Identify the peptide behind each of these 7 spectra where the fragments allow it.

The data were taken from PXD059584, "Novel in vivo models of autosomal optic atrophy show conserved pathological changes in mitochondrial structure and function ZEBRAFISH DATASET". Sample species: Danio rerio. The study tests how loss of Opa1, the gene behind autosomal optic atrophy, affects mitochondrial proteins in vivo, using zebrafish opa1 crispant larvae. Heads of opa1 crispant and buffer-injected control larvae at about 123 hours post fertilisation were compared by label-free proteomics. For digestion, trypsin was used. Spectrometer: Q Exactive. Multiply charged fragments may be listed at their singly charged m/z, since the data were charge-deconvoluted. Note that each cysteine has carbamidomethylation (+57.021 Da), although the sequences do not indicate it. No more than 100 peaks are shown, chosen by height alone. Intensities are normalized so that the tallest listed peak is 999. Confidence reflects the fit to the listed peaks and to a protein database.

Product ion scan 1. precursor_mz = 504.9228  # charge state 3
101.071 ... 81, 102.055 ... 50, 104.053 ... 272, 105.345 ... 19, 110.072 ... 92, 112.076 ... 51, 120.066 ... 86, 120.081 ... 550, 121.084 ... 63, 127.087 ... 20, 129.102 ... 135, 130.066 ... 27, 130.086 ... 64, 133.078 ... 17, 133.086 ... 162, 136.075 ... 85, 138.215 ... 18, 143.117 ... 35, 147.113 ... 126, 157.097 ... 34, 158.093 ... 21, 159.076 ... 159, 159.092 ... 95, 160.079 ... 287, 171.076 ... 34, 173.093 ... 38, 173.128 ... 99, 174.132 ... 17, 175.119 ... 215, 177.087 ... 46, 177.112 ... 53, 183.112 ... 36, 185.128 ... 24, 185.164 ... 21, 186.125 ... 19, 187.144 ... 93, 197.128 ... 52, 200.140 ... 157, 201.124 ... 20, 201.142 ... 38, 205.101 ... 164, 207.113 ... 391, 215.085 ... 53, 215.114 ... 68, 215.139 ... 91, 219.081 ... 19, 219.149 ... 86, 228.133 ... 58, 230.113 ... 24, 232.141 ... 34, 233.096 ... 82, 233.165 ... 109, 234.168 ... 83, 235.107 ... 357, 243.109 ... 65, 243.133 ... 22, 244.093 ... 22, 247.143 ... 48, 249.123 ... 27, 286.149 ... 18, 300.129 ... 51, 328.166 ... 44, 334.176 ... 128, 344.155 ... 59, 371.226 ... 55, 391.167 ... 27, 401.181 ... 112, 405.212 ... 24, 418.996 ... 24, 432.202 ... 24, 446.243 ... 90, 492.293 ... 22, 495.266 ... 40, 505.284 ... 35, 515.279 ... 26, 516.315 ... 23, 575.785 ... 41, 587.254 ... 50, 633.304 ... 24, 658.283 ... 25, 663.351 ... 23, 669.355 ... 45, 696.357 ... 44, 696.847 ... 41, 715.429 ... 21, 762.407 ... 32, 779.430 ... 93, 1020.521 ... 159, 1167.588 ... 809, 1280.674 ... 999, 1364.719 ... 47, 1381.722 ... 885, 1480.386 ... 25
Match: MTIFERENFLGR (probable, 90%)
Matched intensity: 52%
Identified fragments: 102.055 = imm E; 104.053 = imm M; 120.081 = imm F; 121.084 = imm F isotope; 158.093 = y(1)-NH3+; 175.119 = y(1)+; 187.144 = TI-CO internal; 197.128 = TI-H2O internal; 205.101 = a(2)+; 215.085 = b(2)-H2O+; 215.114 = y(2)-NH3+; 215.139 = TI internal; 232.141 = y(2)+; 233.096 = b(2)+; 244.093 = EN internal; 286.149 = ER internal; 328.166 = b(3)-H2O+; 446.243 = y(7)++; 492.293 = y(4)+; 575.785 = y(9)-NH3++; 1020.521 = y(8)+; 1167.588 = y(9)+; 1280.674 = y(10)+; 1381.722 = y(11)+

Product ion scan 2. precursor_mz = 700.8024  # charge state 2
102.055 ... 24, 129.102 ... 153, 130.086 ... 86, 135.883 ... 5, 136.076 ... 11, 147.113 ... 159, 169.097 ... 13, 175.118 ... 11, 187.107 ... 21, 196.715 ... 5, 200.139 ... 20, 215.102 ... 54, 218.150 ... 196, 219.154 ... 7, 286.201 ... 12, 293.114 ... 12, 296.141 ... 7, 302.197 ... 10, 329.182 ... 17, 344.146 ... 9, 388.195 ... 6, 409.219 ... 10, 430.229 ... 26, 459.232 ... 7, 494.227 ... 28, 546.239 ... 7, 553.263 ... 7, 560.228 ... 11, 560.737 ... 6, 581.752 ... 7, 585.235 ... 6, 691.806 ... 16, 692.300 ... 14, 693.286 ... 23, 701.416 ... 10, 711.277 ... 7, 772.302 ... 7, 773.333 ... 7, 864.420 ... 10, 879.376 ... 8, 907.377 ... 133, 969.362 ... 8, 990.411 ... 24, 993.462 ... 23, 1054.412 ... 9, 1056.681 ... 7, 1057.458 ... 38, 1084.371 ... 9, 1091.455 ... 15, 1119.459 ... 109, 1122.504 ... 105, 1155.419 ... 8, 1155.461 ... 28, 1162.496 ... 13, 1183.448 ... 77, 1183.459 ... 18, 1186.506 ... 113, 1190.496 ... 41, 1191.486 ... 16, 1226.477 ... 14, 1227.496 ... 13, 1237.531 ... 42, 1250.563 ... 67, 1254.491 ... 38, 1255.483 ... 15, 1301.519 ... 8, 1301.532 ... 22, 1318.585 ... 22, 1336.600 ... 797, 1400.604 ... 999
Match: VDEERYDM(ox)EAK (secure, 99%)
Matched intensity: 66%
Identified fragments: 102.055 = imm E; 129.102 = y(1)-H2O+; 130.086 = y(1)-NH3+; 136.076 = imm Y; 147.113 = y(1)+; 187.107 = a(2)+; 200.139 = y(2)-H2O+; 215.102 = b(2)+; 218.150 = y(2)+; 219.154 = y(2)+ isotope; 329.182 = y(3)-H2O+; 344.146 = b(3)+; 430.229 = y(4)-CH4SO+; 494.227 = y(4)+; 864.420 = y(7)-CH4SO+; 907.377 = b(7)+; 990.411 = b(8)-CH4SO+; 993.462 = y(8)-CH4SO+; 1054.412 = b(8)+; 1057.458 = y(8)+; 1119.459 = b(9)-CH4SO+; 1122.504 = y(9)-CH4SO+; 1155.461 = a(9)+; 1183.459 = b(9)+; 1186.506 = y(9)+; 1190.496 = b(10)-CH4SO+; 1237.531 = y(10)-CH4SO+; 1254.491 = b(10)+; 1301.532 = y(10)+; 1400.604 = precursor+

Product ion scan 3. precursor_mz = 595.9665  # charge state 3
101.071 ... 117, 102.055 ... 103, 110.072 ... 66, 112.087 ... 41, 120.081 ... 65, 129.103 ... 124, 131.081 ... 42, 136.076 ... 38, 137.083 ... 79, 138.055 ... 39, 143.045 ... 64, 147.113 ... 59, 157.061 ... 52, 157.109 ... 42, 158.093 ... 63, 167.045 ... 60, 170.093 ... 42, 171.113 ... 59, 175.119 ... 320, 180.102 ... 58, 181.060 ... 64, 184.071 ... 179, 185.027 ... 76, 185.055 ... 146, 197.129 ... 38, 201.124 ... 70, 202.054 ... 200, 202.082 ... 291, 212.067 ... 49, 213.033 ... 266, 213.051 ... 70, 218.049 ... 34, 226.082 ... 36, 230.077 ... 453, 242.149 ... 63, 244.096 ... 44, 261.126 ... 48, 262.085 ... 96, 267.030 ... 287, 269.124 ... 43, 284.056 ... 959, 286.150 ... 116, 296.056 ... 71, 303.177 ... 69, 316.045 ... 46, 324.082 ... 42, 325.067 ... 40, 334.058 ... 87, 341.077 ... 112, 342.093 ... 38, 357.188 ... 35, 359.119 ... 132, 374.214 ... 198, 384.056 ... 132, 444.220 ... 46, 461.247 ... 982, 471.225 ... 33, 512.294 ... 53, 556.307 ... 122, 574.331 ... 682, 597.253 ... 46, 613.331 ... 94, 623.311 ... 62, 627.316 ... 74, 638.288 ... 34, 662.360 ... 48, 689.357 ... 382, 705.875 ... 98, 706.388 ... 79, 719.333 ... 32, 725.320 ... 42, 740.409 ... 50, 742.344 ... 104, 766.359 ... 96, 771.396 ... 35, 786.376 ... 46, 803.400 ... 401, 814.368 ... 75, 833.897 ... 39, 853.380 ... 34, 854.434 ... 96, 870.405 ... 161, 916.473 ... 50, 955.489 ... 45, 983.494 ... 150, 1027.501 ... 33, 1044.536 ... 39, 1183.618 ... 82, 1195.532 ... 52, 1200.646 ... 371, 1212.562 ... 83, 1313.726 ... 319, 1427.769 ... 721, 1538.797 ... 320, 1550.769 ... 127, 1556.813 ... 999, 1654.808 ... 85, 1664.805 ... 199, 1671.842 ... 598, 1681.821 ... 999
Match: NDENIRQINDLSAQR (outside chance, 35%) or NDENLRQLNDLSAQR (outside chance, 30%) or NDENLRQINDLSAQR (outside chance, 30%)
I/L variants: identical fragment masses.
Identified fragments, taking the likeliest candidate: 101.071 = imm Q; 102.055 = imm E; 112.087 = imm R-NH3; 157.109 = y(1)-H2O+; 158.093 = y(1)-NH3+; 175.119 = y(1)+; 201.124 = LS internal; 202.082 = a(2)+; 212.067 = b(2)-H2O+; 213.051 = b(2)-NH3+; 230.077 = b(2)+; 242.149 = QI internal; 286.150 = y(2)-NH3+; 303.177 = y(2)+; 342.093 = b(3)-NH3+; 357.188 = y(3)-NH3+; 359.119 = b(3)+; 374.214 = y(3)+; 444.220 = y(4)-NH3+; 461.247 = y(4)+; 512.294 = NIRQ internal; 574.331 = y(5)+; 689.357 = y(6)+; 705.875 = y(12)-NH3++; 725.320 = b(6)-NH3+; 742.344 = b(6)+; 786.376 = y(7)-NH3+; 803.400 = y(7)+; 853.380 = b(7)-NH3+; 870.405 = b(7)+; 955.489 = a(8)+; 983.494 = b(8)+; 1044.536 = y(9)+; 1183.618 = y(10)-NH3+; 1195.532 = b(10)-NH3+; 1200.646 = y(10)+; 1212.562 = b(10)+; 1313.726 = y(11)+; 1427.769 = y(12)+; 1538.797 = y(13)-H2O+; 1556.813 = y(13)+; 1654.808 = y(14)-NH3+; 1671.842 = y(14)+

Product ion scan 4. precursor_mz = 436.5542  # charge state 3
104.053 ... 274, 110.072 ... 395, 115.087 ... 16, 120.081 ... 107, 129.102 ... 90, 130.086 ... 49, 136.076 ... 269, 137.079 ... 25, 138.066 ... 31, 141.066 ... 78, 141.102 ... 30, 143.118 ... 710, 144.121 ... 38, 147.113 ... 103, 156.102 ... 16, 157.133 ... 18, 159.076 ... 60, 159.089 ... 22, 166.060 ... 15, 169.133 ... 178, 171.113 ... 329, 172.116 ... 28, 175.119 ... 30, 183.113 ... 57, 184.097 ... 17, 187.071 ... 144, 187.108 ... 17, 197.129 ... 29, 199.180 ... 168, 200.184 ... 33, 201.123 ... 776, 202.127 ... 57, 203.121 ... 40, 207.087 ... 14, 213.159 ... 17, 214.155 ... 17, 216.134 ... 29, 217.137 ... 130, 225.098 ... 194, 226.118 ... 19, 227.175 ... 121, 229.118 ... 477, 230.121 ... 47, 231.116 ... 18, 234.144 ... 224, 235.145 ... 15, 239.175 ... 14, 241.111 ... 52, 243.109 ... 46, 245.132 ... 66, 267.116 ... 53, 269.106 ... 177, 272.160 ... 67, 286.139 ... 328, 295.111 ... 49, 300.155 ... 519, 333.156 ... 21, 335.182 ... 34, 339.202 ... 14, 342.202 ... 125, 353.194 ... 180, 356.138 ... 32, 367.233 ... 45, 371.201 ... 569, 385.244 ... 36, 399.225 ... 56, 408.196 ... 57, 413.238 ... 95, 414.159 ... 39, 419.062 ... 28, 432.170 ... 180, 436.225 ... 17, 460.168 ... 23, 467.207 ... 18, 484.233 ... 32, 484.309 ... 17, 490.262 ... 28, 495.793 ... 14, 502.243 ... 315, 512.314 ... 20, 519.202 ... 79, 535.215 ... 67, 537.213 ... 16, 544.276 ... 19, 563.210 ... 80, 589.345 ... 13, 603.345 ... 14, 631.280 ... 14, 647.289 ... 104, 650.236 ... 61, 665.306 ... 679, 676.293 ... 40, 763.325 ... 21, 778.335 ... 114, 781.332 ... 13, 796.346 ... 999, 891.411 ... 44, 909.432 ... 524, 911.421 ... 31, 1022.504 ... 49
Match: VADLLMYMHSK (secure, 99%)
Matched intensity: 87%
Identified fragments: 104.053 = imm M; 110.072 = imm H; 129.102 = y(1)-H2O+; 130.086 = y(1)-NH3+; 136.076 = imm Y; 137.079 = imm Y isotope; 143.118 = a(2)+; 144.121 = a(2)+ isotope; 147.113 = y(1)+; 159.076 = AD-CO internal; 171.113 = b(2)+; 172.116 = b(2)+ isotope; 187.071 = AD internal; 199.180 = LL-CO internal; 200.184 = LL-CO internal isotope; 201.123 = DL-CO internal; 202.127 = DL-CO internal isotope; 207.087 = HS-H2O internal; 216.134 = y(2)-H2O+; 217.137 = LM-CO internal; 225.098 = HS internal; 227.175 = LL internal; 229.118 = DL internal; 230.121 = DL internal isotope; 234.144 = y(2)+; 241.111 = MH-CO internal; 243.109 = y(4)-NH3++; 245.132 = LM internal; 267.116 = MY-CO internal; 269.106 = MH internal; 286.139 = b(3)+; 295.111 = MY internal; 300.155 = ADL internal; 333.156 = y(5)++; 342.202 = DLL internal; 353.194 = y(3)-H2O+; 356.138 = MHS internal; 371.201 = y(3)+; 399.225 = b(4)+; 408.196 = LMY internal; 413.238 = ADLL internal; 432.170 = YMH internal; 484.233 = y(4)-H2O+; 502.243 = y(4)+; 519.202 = YMHS internal; 563.210 = MYMH internal; 647.289 = y(5)-H2O+; 665.306 = y(5)+; 778.335 = y(6)-H2O+; 796.346 = y(6)+; 891.411 = y(7)-H2O+; 909.432 = y(7)+; 1022.504 = y(8)+

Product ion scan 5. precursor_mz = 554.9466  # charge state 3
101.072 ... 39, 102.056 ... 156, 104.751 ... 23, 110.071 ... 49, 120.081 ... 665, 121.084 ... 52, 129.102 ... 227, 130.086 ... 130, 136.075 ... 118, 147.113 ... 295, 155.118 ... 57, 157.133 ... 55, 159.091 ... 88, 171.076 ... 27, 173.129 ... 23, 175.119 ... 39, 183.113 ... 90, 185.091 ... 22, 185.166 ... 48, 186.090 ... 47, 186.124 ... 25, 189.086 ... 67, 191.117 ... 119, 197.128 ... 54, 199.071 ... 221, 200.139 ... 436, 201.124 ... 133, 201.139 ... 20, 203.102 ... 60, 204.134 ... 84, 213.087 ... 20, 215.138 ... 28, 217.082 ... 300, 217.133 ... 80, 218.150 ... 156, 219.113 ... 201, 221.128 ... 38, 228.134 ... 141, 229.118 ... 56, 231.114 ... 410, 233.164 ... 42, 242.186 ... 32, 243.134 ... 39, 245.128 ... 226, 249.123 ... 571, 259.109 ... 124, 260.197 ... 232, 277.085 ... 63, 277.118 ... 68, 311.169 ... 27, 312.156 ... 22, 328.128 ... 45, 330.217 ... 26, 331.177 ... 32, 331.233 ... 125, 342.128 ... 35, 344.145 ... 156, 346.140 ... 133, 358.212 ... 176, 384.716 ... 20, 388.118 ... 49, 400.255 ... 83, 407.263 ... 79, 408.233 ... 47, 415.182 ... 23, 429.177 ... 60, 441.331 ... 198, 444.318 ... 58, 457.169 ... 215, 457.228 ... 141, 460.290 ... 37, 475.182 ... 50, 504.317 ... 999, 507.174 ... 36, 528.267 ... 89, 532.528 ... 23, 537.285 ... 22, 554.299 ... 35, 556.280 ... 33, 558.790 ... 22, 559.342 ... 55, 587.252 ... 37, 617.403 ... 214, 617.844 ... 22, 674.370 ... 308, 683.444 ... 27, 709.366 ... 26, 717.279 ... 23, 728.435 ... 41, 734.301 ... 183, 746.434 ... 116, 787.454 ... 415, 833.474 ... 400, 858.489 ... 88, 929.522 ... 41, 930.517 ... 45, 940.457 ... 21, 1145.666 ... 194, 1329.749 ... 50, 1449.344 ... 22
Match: NLTEEM(ox)AALDDIIAK (secure, 99%)
Matched intensity: 29%
Identified fragments: 102.056 = imm E; 129.102 = y(1)-H2O+; 130.086 = y(1)-NH3+; 147.113 = y(1)+; 200.139 = a(2)+; 201.124 = y(2)-NH3+; 218.150 = y(2)+; 228.134 = b(2)+; 311.169 = b(3)-H2O+; 312.156 = b(3)-NH3+; 331.233 = y(3)+; 344.145 = LDD internal; 415.182 = ALDD internal; 444.318 = y(4)+; 457.228 = LDDI internal; 507.174 = TEEM(ox) internal; 559.342 = y(5)+; 674.370 = y(6)+; 717.279 = b(6)-NH3+; 734.301 = b(6)+; 787.454 = y(7)+; 858.489 = y(8)+; 929.522 = y(9)+; 930.517 = y(9)+ isotope

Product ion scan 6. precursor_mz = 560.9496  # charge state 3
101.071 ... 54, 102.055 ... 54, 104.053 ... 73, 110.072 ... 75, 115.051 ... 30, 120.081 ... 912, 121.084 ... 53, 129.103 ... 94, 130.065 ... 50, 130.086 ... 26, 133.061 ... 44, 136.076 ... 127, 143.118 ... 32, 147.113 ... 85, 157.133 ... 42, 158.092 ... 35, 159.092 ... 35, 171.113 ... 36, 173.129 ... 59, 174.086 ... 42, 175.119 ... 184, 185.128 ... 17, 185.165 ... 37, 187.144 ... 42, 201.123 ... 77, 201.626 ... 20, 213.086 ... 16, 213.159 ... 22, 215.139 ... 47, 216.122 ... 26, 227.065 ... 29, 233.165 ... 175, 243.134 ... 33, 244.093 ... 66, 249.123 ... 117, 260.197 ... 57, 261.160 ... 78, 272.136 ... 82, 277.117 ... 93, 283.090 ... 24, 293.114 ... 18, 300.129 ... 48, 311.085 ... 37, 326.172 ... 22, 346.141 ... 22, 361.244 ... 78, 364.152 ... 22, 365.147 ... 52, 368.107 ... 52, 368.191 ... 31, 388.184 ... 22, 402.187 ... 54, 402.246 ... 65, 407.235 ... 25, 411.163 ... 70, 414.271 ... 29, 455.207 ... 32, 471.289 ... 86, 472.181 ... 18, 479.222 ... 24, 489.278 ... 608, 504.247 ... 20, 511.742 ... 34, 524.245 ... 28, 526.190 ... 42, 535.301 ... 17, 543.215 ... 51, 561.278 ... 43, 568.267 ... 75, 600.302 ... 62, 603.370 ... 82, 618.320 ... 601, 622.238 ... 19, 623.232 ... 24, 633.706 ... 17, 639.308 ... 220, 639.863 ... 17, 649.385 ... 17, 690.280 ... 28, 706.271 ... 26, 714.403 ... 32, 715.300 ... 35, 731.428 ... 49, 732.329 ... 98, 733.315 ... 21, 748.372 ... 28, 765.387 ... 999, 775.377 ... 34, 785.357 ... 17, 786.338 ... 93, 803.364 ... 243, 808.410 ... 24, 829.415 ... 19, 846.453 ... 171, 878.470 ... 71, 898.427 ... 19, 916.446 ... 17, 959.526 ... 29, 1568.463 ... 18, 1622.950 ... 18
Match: LFDQGGNALFESINR (secure, 99%)
Matched intensity: 64%
Identified fragments: 101.071 = imm Q; 102.055 = imm E; 115.051 = GG internal; 120.081 = imm F; 121.084 = imm F isotope; 157.133 = AL-CO internal; 158.092 = y(1)-NH3+; 173.129 = SI-CO internal; 175.119 = y(1)+; 185.128 = AL internal; 201.123 = SI internal; 233.165 = a(2)+; 244.093 = DQ internal; 249.123 = FE-CO internal; 261.160 = b(2)+; 272.136 = y(2)-NH3+; 277.117 = FE internal; 300.129 = GGNA internal; 346.141 = FES-H2O internal; 364.152 = FES internal; 402.246 = y(3)+; 489.278 = y(4)+; 504.247 = b(4)+; 600.302 = y(5)-H2O+; 618.320 = y(5)+; 715.300 = b(7)-NH3+; 732.329 = b(7)+; 765.387 = y(6)+; 775.377 = y(14)-H2O++; 785.357 = b(8)-H2O+; 786.338 = b(8)-NH3+; 803.364 = b(8)+; 878.470 = y(7)+; 916.446 = b(9)+

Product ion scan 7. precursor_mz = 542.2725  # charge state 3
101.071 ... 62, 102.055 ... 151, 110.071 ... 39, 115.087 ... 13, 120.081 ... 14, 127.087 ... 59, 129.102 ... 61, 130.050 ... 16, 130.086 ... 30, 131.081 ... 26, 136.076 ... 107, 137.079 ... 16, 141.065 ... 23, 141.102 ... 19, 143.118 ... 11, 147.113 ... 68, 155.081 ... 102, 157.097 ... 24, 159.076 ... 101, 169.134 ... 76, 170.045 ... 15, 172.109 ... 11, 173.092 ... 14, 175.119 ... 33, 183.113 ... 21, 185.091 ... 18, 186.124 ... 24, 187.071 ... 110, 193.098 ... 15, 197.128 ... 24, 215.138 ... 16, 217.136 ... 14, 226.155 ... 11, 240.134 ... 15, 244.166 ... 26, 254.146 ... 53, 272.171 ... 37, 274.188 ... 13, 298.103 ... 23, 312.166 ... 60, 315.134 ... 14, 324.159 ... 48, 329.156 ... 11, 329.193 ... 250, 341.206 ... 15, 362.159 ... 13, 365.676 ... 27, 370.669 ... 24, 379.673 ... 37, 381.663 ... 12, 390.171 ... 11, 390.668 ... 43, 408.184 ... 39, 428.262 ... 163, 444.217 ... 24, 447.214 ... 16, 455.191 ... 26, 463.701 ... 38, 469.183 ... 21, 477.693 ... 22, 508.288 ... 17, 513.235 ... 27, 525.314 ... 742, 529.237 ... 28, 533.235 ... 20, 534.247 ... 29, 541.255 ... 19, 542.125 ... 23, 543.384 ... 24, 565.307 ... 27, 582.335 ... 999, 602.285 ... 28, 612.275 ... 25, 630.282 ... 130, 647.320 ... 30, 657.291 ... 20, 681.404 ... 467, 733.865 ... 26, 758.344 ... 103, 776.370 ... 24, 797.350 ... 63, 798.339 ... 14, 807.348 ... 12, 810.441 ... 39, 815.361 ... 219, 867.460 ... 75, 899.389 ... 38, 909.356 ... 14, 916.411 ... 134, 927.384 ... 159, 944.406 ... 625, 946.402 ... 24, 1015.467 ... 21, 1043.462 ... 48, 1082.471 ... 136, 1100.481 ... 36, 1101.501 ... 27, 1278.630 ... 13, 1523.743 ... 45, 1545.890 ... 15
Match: TGERGEQGEVGPVGPR (secure, 99%)
Matched intensity: 82%
Identified fragments: 101.071 = imm Q; 102.055 = imm E; 127.087 = GP-CO internal; 129.102 = VG-CO internal; 131.081 = a(2)+; 141.065 = b(2)-H2O+; 155.081 = GP internal; 157.097 = VG internal; 159.076 = b(2)+; 169.134 = PV-CO internal; 175.119 = y(1)+; 187.071 = GE internal; 197.128 = PV internal; 272.171 = y(2)+; 312.166 = y(3)-NH3+; 329.193 = y(3)+; 341.206 = y(7)++; 370.669 = b(7)-H2O++; 379.673 = b(7)++; 408.184 = b(8)++; 428.262 = y(4)+; 444.217 = b(4)+; 463.701 = b(9)-H2O++; 508.288 = y(5)-NH3+; 513.235 = b(10)-H2O++; 525.314 = y(5)+; 565.307 = y(6)-NH3+; 582.335 = y(6)+; 602.285 = a(6)+; 612.275 = b(6)-H2O+; 630.282 = b(6)+; 681.404 = y(7)+; 733.865 = y(14)++; 758.344 = b(7)+; 797.350 = b(8)-H2O+; 798.339 = b(8)-NH3+; 810.441 = y(8)+; 815.361 = b(8)+; 867.460 = y(9)+; 916.411 = a(9)+; 927.384 = b(9)-NH3+; 944.406 = b(9)+; 1043.462 = b(10)+; 1082.471 = b(11)-H2O+; 1100.481 = b(11)+; 1523.743 = y(15)+